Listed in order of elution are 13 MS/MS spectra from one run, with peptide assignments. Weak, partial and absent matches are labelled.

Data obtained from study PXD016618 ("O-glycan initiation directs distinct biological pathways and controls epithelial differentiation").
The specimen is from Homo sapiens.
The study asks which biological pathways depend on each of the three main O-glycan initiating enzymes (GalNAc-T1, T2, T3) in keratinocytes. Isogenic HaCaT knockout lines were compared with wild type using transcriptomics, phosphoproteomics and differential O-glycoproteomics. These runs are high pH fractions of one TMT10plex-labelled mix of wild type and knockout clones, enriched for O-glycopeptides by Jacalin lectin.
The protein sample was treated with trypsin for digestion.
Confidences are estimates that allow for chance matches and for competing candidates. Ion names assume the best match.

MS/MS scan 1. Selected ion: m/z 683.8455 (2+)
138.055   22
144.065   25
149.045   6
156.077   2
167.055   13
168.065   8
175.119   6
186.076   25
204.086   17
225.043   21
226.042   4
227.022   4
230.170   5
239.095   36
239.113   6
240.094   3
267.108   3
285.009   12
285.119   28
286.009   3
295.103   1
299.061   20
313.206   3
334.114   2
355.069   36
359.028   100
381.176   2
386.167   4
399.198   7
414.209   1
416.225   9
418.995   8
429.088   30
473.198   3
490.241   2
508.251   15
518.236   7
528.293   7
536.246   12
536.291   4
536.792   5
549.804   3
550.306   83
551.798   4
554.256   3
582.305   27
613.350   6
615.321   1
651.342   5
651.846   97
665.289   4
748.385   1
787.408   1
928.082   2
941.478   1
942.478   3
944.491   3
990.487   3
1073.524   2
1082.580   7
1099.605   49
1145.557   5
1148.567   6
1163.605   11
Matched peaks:
* 175.119 = y1 +R
* 416.225 = y4 +PGS
* 615.321 = y6 +QA
* 787.408 = y8 +AT
* 748.385 = b5
* 399.198 = y4-NH3
* 613.350 = b4-CH4SO
* 138.055 = HexNAc fragment
* 144.065 = HexNAc fragment
* 168.065 = HexNAc-2H2O
* 186.076 = HexNAc-H2O
* 204.086 = HexNAc
* 582.305 = Y0++
* 1163.605 = Y0
* 651.846 = p-CH4SO++
* 230.170 = whole tag
ID: (tmt)-M(ox)ATQAPGSR, carrying O-linked sugar of composition HexNAc1 (+203.079 Da) at an undetermined site (90%)

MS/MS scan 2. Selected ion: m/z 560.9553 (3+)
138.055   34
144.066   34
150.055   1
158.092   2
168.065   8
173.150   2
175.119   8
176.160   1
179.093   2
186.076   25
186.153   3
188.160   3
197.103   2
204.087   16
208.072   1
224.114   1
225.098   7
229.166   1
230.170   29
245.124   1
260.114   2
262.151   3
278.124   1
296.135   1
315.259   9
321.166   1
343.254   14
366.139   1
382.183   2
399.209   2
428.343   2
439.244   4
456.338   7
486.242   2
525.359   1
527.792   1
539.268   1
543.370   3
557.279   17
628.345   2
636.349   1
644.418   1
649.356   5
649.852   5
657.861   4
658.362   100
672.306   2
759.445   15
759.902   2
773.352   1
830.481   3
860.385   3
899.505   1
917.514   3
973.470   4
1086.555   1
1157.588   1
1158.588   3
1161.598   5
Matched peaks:
* 175.119 = y1 +R
* 262.151 = y2 +S
* 399.209 = y3 +H
* 486.242 = y4 +S
* 557.279 = y5 +A
* 672.306 = y6 +D
* 773.352 = y7 +T
* 860.385 = y8 +S
* 973.470 = y9 +L
* 343.254 = b1 +(tmt)-L
* 456.338 = b2 +L
* 543.370 = b3 +S
* 644.418 = b4 +T
* 759.445 = b5 +D
* 830.481 = b6 +A
* 917.514 = b7 +S
* 527.792 = b8++ +H
* 158.092 = y1-NH3
* 245.124 = y2-NH3
* 382.183 = y3-NH3
* 539.268 = y5-H2O
* 525.359 = b3-H2O
* 899.505 = b7-H2O
* 315.259 = a1
* 428.343 = a2
* 138.055 = HexNAc fragment
* 144.066 = HexNAc fragment
* 168.065 = HexNAc-2H2O
* 186.076 = HexNAc-H2O
* 204.087 = HexNAc
* 366.139 = HexHexNAc
* 439.244 = Y0+++
* 658.362 = Y0++
* 759.902 = Y1++
* 197.103 = internal SH-CO
* 225.098 = internal SH
* 278.124 = internal ASH-H2O
* 296.135 = internal ASH
* 230.170 = whole tag
ID: (tmt)-LLSTDASHSR and O-linked sugar of composition HexNAc1Hex1 (+365.132 Da), position not fixed by the fragments (90%)

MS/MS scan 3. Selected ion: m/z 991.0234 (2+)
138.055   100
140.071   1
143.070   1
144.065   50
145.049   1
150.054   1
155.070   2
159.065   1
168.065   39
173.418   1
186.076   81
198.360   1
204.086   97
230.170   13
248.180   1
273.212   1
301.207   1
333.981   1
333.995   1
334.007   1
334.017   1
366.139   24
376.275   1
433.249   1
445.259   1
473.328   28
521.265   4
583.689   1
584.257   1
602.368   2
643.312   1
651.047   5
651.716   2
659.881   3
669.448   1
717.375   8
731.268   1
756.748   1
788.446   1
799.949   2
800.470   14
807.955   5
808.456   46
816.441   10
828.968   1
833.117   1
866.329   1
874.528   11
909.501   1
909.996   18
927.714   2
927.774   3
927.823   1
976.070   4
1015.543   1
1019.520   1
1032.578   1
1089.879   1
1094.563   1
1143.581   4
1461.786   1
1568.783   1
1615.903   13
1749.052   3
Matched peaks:
* 376.275 = y1 +K(tmt)
* 473.328 = y2 +P
* 602.368 = y3 +E
* 800.470 = y5 +PT
* 301.207 = b1 +(tmt)-A
* 445.259 = b3 +GS
* 717.375 = b6 +GSQ
* 816.441 = b7 +V
* 1143.581 = b10 +PTE
* 273.212 = a1
* 788.446 = a7
* 138.055 = HexNAc fragment
* 144.065 = HexNAc fragment
* 168.065 = HexNAc-2H2O
* 186.076 = HexNAc-H2O
* 204.086 = HexNAc
* 366.139 = HexHexNAc
* 808.456 = Y0++
* 909.996 = Y1++
* 1615.903 = Y0
* 230.170 = whole tag
ID: (tmt)-AGSGSQVPTEPK(tmt) plus O-linked sugar of composition HexNAc1Hex1 (+365.132 Da), site not determined (90%)

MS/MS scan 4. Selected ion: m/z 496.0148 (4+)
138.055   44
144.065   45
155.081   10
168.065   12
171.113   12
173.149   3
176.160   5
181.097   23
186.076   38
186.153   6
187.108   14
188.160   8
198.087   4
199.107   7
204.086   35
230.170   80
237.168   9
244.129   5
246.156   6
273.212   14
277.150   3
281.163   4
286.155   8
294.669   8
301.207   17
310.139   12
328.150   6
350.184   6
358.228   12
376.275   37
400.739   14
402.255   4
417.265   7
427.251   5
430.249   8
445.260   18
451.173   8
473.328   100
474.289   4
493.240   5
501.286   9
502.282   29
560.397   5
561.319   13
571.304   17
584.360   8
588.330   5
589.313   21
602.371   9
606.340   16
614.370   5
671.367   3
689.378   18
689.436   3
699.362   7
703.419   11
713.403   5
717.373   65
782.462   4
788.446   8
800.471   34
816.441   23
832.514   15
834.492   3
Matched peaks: no assignments
ID: none found

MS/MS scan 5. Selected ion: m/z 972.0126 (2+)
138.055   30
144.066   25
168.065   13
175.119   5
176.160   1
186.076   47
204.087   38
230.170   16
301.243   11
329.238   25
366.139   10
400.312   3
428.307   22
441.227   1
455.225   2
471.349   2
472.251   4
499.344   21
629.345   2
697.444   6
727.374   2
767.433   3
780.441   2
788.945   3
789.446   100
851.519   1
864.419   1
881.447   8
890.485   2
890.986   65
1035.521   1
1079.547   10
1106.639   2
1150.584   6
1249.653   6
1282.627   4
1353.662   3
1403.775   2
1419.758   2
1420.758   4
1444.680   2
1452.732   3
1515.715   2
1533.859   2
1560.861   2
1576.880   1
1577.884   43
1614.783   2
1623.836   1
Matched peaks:
* 175.119 = y1 +R
* 472.251 = y4 +PAE
* 727.374 = y7 +PGT
* 881.447 = y9 +PG
* 441.227 = y9++
* 1079.547 = y11 +PT
* 1150.584 = y12 +A
* 1249.653 = y13 +V
* 329.238 = b1 +(tmt)-V
* 428.307 = b2 +V
* 499.344 = b3 +A
* 697.444 = b5 +PT
* 851.519 = b7 +PG
* 1106.639 = b10 +PGT
* 1403.775 = b13 +PAE
* 455.225 = y4-NH3
* 864.419 = y9-NH3
* 301.243 = a1
* 400.312 = a2
* 471.349 = a3
* 138.055 = HexNAc fragment
* 144.066 = HexNAc fragment
* 168.065 = HexNAc-2H2O
* 186.076 = HexNAc-H2O
* 204.087 = HexNAc
* 366.139 = HexHexNAc
* 789.446 = Y0++
* 890.986 = Y1++
* 1577.884 = Y0
* 230.170 = whole tag
ID: (tmt)-VVAPTPGPGTPAER with O-linked sugar of composition HexNAc1Hex1 (+365.132 Da) (unlocalised) (90%)

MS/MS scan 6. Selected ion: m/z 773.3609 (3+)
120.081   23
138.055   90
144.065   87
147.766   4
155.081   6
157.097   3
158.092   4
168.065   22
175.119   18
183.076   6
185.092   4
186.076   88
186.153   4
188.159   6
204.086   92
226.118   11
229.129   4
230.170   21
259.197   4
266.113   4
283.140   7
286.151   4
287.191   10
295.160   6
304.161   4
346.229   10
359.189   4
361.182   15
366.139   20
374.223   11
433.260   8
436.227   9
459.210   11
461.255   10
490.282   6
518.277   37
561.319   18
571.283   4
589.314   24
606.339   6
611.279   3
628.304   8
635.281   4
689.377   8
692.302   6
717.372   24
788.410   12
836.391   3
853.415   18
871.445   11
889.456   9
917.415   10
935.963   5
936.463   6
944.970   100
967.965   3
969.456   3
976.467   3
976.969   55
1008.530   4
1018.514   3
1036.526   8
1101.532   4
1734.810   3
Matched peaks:
* 175.119 = y1 +R
* 304.161 = y2 +E
* 635.281 = y5 +PSM(ox)
* 692.302 = y6 +G
* 917.415 = y8 +PQ
* 459.210 = y8++
* 287.191 = b1 +(tmt)-G
* 374.223 = b2 +S
* 461.255 = b3 +S
* 518.277 = b4 +G
* 589.314 = b5 +A
* 717.372 = b6 +Q
* 788.410 = b7 +A
* 889.456 = b8 +T
* 1036.526 = b9 +F
* 158.092 = y1-NH3
* 286.151 = y2-H2O
* 571.283 = y5-CH4SO
* 628.304 = y6-CH4SO
* 853.415 = y8-CH4SO
* 1101.532 = y10-CH4SO
* 871.445 = b8-H2O
* 1018.514 = b9-H2O
* 259.197 = a1
* 346.229 = a2
* 433.260 = a3
* 490.282 = a4
* 561.319 = a5
* 689.377 = a6
* 1008.530 = a9
* 138.055 = HexNAc fragment
* 144.065 = HexNAc fragment
* 168.065 = HexNAc-2H2O
* 186.076 = HexNAc-H2O
* 204.086 = HexNAc
* 366.139 = HexHexNAc
* 976.969 = Y0++
* 155.081 = internal GP
* 157.097 = internal PS-CO
* 185.092 = internal PS
* 226.118 = internal PQ
* 283.140 = internal PQG
* 120.081 = imm. F
* 230.170 = whole tag
ID: (tmt)-GSSGAQATFPQGPSM(ox)ER with O-linked sugar of composition HexNAc1Hex1 (+365.132 Da); the site is not settled (90%)

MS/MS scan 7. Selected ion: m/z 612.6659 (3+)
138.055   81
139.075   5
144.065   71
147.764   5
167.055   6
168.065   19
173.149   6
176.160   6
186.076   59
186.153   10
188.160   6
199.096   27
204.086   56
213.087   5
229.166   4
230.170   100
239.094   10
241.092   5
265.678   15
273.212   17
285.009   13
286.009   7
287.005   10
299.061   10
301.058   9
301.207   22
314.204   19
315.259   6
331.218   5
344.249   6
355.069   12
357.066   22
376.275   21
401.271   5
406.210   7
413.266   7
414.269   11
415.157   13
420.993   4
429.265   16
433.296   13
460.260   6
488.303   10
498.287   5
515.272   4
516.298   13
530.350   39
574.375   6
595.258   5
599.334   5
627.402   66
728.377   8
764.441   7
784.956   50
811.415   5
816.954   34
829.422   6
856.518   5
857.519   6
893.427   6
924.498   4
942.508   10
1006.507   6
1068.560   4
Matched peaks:
* 376.275 = y1 +K(tmt)
* 433.296 = y2 +G
* 530.350 = y3 +P
* 265.678 = y3++
* 627.402 = y4 +P
* 314.204 = y4++
* 301.207 = b1 +(tmt)-A
* 429.265 = b2 +Q
* 516.298 = b3 +S
* 893.427 = b6 +M(ox)ET
* 1006.507 = b7 +L
* 498.287 = b3-H2O
* 599.334 = b4-CH4SO
* 728.377 = b5-CH4SO
* 829.422 = b6-CH4SO
* 942.508 = b7-CH4SO
* 273.212 = a1
* 401.271 = a2
* 488.303 = a3
* 138.055 = HexNAc fragment
* 144.065 = HexNAc fragment
* 168.065 = HexNAc-2H2O
* 186.076 = HexNAc-H2O
* 204.086 = HexNAc
* 816.954 = Y0++
* 230.170 = whole tag
ID: (tmt)-AQSM(ox)ETLPPGK(tmt) plus O-linked sugar of composition HexNAc1 (+203.079 Da), site not determined (90%)

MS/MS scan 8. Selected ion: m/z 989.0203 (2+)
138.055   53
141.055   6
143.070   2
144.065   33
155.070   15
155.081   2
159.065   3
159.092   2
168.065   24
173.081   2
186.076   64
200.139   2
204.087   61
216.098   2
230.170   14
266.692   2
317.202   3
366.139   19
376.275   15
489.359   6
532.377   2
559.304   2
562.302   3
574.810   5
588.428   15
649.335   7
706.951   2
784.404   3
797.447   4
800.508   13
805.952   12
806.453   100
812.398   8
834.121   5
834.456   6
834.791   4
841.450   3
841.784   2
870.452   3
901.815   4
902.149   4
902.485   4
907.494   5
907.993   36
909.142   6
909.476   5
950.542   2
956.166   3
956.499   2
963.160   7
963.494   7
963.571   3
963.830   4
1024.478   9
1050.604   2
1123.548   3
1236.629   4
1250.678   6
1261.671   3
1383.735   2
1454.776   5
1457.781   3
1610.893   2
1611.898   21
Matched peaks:
* 376.275 = y1 +K(tmt)
* 489.359 = y2 +L
* 588.428 = y3 +V
* 800.508 = y5 +PD
* 963.571 = y6 +Y
* 1050.604 = y7 +S
* 317.202 = b1 +(tmt)-S
* 562.302 = b4 +SGT
* 649.335 = b5 +S
* 812.398 = b6 +Y
* 1024.478 = b8 +PD
* 1123.548 = b9 +V
* 1236.629 = b10 +L
* 784.404 = a6
* 138.055 = HexNAc fragment
* 144.065 = HexNAc fragment
* 168.065 = HexNAc-2H2O
* 186.076 = HexNAc-H2O
* 204.087 = HexNAc
* 366.139 = HexHexNAc
* 806.453 = Y0++
* 907.993 = Y1++
* 1611.898 = Y0
* 230.170 = whole tag
ID: (tmt)-SSGTSYPDVLK(tmt) and O-linked sugar of composition HexNAc1Hex1 (+365.132 Da), position not fixed by the fragments (90%)

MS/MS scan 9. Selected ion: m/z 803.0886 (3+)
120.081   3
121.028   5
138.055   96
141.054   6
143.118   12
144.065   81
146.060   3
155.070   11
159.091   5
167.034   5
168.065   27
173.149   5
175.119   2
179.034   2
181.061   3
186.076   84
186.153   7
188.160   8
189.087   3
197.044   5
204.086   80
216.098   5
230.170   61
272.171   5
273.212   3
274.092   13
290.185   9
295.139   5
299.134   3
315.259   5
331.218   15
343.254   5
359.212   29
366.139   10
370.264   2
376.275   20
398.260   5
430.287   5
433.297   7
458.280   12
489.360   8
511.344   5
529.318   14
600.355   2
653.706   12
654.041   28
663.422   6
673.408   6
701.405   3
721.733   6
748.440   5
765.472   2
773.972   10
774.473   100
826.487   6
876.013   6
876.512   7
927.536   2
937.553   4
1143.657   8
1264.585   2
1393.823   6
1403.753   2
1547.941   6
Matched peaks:
* 376.275 = y1 +K(tmt)
* 489.360 = y2 +L
* 359.212 = b1 +(tmt)-E
* 458.280 = b2 +V
* 529.318 = b3 +A
* 600.355 = b4 +A
* 701.405 = b5 +T
* 331.218 = a1
* 430.287 = a2
* 673.408 = a5
* 138.055 = HexNAc fragment
* 144.065 = HexNAc fragment
* 168.065 = HexNAc-2H2O
* 186.076 = HexNAc-H2O
* 204.086 = HexNAc
* 274.092 = NeuAc-H2O
* 366.139 = HexHexNAc
* 774.473 = Y0++
* 876.013 = Y1++
* 1547.941 = Y0
* 189.087 = internal TS
* 230.170 = whole tag
* 876.512 = Y1++ iso1
ID: (tmt)-EVAATGTSILK(tmt) and O-linked sugar of composition HexNAc2Hex1NeuAc1 (+859.307 Da), position not fixed by the fragments (90%)

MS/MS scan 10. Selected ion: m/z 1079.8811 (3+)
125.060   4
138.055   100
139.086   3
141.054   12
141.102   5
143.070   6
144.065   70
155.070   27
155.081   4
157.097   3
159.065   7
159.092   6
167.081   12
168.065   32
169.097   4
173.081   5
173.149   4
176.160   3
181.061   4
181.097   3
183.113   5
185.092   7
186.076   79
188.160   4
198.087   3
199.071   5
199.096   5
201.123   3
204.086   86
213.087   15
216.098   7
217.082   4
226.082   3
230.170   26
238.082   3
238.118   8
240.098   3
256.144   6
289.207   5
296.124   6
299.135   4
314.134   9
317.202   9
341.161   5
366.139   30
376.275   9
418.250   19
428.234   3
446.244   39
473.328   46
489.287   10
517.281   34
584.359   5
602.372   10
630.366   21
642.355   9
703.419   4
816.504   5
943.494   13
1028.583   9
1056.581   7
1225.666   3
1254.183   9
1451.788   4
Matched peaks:
* 376.275 = y1 +K(tmt)
* 473.328 = y2 +P
* 602.372 = y3 +E
* 703.419 = y4 +T
* 816.504 = y5 +L
* 1028.583 = y7 +PD
* 642.355 = y10++ +PSA
* 1451.788 = y12 +PA
* 317.202 = b1 +(tmt)-S
* 446.244 = b2 +E
* 517.281 = b3 +A
* 630.366 = b4 +L
* 943.494 = b7 +PTD
* 1056.581 = b8 +L
* 584.359 = y3-H2O
* 428.234 = b2-H2O
* 289.207 = a1
* 418.250 = a2
* 489.287 = a3
* 138.055 = HexNAc fragment
* 144.065 = HexNAc fragment
* 168.065 = HexNAc-2H2O
* 186.076 = HexNAc-H2O
* 204.086 = HexNAc
* 366.139 = HexHexNAc
* 1254.183 = Y0++
* 141.102 = internal PA-CO
* 157.097 = internal PS-CO
* 167.081 = internal PS-H2O
* 169.097 = internal PA
* 185.092 = internal PS
* 199.071 = internal TD-H2O
* 213.087 = internal PD
* 217.082 = internal TD
* 296.124 = internal PTD-H2O
* 314.134 = internal PTD
* 230.170 = whole tag
ID: (tmt)-SEALPTDLPAPSAPDLTEPK(tmt) and O-linked sugar of composition HexNAc2Hex2 (+730.264 Da), position not fixed by the fragments (90%)

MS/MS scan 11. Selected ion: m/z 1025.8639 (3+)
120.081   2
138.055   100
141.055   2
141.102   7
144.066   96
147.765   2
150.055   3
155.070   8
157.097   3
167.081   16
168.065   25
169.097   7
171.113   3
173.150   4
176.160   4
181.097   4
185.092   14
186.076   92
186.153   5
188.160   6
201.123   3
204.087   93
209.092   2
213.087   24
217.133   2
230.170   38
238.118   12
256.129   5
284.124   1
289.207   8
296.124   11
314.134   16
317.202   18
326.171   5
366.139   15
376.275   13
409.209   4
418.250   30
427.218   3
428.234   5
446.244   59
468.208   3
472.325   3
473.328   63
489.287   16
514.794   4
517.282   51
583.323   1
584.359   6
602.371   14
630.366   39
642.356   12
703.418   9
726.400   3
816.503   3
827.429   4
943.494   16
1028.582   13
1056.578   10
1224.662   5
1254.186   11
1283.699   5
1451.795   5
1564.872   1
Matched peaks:
* 376.275 = y1 +K(tmt)
* 473.328 = y2 +P
* 602.371 = y3 +E
* 703.418 = y4 +T
* 816.503 = y5 +L
* 1028.582 = y7 +PD
* 514.794 = y7++
* 1283.699 = y10 +PSA
* 642.356 = y10++
* 1451.795 = y12 +PA
* 726.400 = y12++
* 1564.872 = y13 +L
* 317.202 = b1 +(tmt)-S
* 446.244 = b2 +E
* 517.282 = b3 +A
* 630.366 = b4 +L
* 943.494 = b7 +PTD
* 1056.578 = b8 +L
* 1224.662 = b10 +PA
* 584.359 = y3-H2O
* 428.234 = b2-H2O
* 289.207 = a1
* 418.250 = a2
* 489.287 = a3
* 138.055 = HexNAc fragment
* 144.066 = HexNAc fragment
* 168.065 = HexNAc-2H2O
* 186.076 = HexNAc-H2O
* 204.087 = HexNAc
* 366.139 = HexHexNAc
* 1254.186 = Y0++
* 141.102 = internal PA-CO
* 157.097 = internal PS-CO
* 167.081 = internal PS-H2O
* 169.097 = internal PA
* 185.092 = internal PS
* 213.087 = internal PD
* 238.118 = internal APS-H2O
* 256.129 = internal APS
* 284.124 = internal APD
* 296.124 = internal PTD-H2O
* 314.134 = internal PTD
* 326.171 = internal DLP
* 427.218 = internal LPTD
* 468.208 = internal PSAPD
* 230.170 = whole tag
ID: (tmt)-SEALPTDLPAPSAPDLTEPK(tmt) plus O-linked sugar of composition HexNAc2Hex1 (+568.212 Da), site not determined (90%)

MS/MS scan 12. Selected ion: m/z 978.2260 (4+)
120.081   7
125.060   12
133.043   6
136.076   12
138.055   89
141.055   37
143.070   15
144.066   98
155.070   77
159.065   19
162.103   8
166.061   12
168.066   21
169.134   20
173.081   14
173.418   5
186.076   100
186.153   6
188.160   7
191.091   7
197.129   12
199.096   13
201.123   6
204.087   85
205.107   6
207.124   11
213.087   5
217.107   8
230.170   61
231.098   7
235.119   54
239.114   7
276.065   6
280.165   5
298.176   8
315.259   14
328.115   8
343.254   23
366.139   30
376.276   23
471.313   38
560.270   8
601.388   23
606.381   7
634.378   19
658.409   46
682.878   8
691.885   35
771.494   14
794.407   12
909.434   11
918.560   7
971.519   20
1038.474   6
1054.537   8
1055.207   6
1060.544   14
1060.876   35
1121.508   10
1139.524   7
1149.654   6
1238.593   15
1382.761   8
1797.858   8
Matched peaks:
* 376.276 = y1 +K(tmt)
* 601.388 = y3 +PQ
* 658.409 = y4 +G
* 771.494 = y5 +L
* 918.560 = y6 +F
* 1382.761 = y10
* 691.885 = y10++
* 971.519 = y15++
* 343.254 = b1 +(tmt)-L
* 471.313 = b2 +Q
* 634.378 = b3 +Y
* 794.407 = b4 +C(cam)
* 909.434 = b5 +D
* 1038.474 = b6 +E
* 1139.524 = b7 +T
* 1238.593 = b8 +V
* 1797.858 = b13
* 682.878 = y10-H2O++
* 1121.508 = b7-H2O
* 315.259 = a1
* 606.381 = a3
* 138.055 = HexNAc fragment
* 144.066 = HexNAc fragment
* 168.066 = HexNAc-2H2O
* 186.076 = HexNAc-H2O
* 204.087 = HexNAc
* 366.139 = HexHexNAc
* 1060.544 = Y0+++
* 169.134 = internal VP-CO
* 197.129 = internal VP
* 201.123 = internal TV
* 207.124 = internal PH-CO
* 213.087 = internal DP
* 231.098 = internal ET
* 235.119 = internal PH
* 239.114 = internal HT
* 276.065 = internal C(cam)D
* 280.165 = internal TVP-H2O
* 298.176 = internal TVP
* 560.270 = internal PVTFD
* 120.081 = imm. F
* 133.043 = imm. C(cam)
* 136.076 = imm. Y
* 230.170 = whole tag
* 1060.876 = Y0+++ iso1
ID: (tmt)-LQYC(cam)DETVPVTFDPHTEFLGPQK(tmt) plus O-linked sugar of composition HexNAc2Hex2 (+730.264 Da), site not determined (90%)

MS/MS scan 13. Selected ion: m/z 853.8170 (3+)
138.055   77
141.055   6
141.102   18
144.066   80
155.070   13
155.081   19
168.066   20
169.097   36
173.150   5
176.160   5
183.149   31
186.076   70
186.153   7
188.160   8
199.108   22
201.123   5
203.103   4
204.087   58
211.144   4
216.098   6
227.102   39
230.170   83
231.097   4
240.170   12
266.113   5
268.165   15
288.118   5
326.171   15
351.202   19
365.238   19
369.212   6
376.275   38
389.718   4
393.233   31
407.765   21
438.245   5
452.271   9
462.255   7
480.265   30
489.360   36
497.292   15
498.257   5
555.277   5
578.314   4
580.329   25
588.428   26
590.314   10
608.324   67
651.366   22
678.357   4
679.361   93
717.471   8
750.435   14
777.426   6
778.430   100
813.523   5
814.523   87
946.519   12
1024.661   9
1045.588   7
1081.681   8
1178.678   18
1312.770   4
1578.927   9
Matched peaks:
* 376.275 = y1 +K(tmt)
* 489.360 = y2 +L
* 588.428 = y3 +V
* 717.471 = y4 +E
* 814.523 = y5 +P
* 407.765 = y5++
* 1024.661 = y7 +PI
* 1081.681 = y8 +G
* 1578.927 = y13
* 393.233 = b1 +(tmt)-Y
* 480.265 = b2 +S
* 608.324 = b3 +Q
* 679.361 = b4 +A
* 778.430 = b5 +V
* 946.519 = b7 +PA
* 1045.588 = b8 +V
* 462.255 = b2-H2O
* 590.314 = b3-H2O
* 365.238 = a1
* 452.271 = a2
* 580.329 = a3
* 651.366 = a4
* 750.435 = a5
* 138.055 = HexNAc fragment
* 144.066 = HexNAc fragment
* 168.066 = HexNAc-2H2O
* 186.076 = HexNAc-H2O
* 204.087 = HexNAc
* 1178.678 = Y0++
* 141.102 = internal PA-CO
* 155.081 = internal GP
* 169.097 = internal PA
* 183.149 = internal PI-CO
* 199.108 = internal PE-CO
* 201.123 = internal VT
* 203.103 = internal TE-CO
* 211.144 = internal PI
* 216.098 = internal SQ
* 227.102 = internal PE
* 231.097 = internal TE
* 268.165 = internal AVP
* 288.118 = internal TEG
* 326.171 = internal PEV
* 369.212 = internal PAVT
* 498.257 = internal PAVTE
* 555.277 = internal PAVTEG
* 230.170 = whole tag
ID: (tmt)-YSQAVPAVTEGPIPEVLK(tmt) with O-linked sugar of composition HexNAc1 (+203.079 Da); the site is not settled (90%)